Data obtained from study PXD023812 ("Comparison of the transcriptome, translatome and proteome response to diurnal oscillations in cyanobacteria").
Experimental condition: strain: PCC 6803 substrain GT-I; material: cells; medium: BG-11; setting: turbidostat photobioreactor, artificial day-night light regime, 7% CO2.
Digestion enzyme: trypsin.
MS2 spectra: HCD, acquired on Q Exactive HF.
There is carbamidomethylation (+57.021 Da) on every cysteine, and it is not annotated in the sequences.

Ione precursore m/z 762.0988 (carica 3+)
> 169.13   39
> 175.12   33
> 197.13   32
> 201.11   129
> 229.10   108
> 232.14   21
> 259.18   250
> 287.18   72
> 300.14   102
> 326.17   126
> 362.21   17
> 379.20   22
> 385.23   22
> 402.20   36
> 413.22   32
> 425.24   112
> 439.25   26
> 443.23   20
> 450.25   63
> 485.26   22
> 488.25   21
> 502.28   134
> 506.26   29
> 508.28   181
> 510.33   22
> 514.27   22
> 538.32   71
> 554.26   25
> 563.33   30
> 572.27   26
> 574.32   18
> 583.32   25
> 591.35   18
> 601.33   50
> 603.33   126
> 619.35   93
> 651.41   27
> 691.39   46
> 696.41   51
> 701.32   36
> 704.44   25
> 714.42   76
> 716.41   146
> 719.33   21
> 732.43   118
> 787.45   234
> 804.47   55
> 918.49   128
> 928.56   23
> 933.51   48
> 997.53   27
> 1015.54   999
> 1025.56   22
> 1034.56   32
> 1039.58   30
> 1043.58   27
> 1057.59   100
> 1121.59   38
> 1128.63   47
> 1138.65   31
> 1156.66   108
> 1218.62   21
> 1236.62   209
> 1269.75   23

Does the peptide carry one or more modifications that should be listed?
No, nothing to report.

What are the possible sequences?
LGSTFLLPVEVIPMALTPVMR
Assignment confidence: 99%

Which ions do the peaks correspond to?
{"y1": 175.12, "y4": 502.28, "y5": 603.33, "y6": 716.41, "y7": 787.45, "y8": 918.49, "y9": 1015.54, "y9^2": 508.28, "y10": 1128.63, "b5": 506.26, "b6": 619.35, "b7": 732.43, "b9": 928.56, "b10": 1057.59, "b11": 1156.66, "b12": 1269.75, "y4-NH3": 485.26, "y7-H2O^2": 385.23, "y9-H2O": 997.53, "b5-H2O": 488.25, "b6-H2O": 601.33, "b7-H2O": 714.42, "b10-H2O": 1039.58, "b11-H2O": 1138.65, "a6": 591.35, "a7": 704.44, "internal PV-CO": 169.13, "internal PV": 197.13, "internal PM-CO": 201.11, "internal PM": 229.10, "internal PMA": 300.14, "internal PVE": 326.17, "internal TFL": 362.21, "internal IPMA": 413.22, "internal PVEV": 425.24, "internal LPVE": 439.25, "internal PMALT": 514.27, "internal PVEVI": 538.32}

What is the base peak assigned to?
m/z 1015.54 is y9: the last 9 residues (PMALTPVMR), charge 1+.

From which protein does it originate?
Ribose-5-phosphate isomerase A (rpiA, Q55766), residues 134 to 154.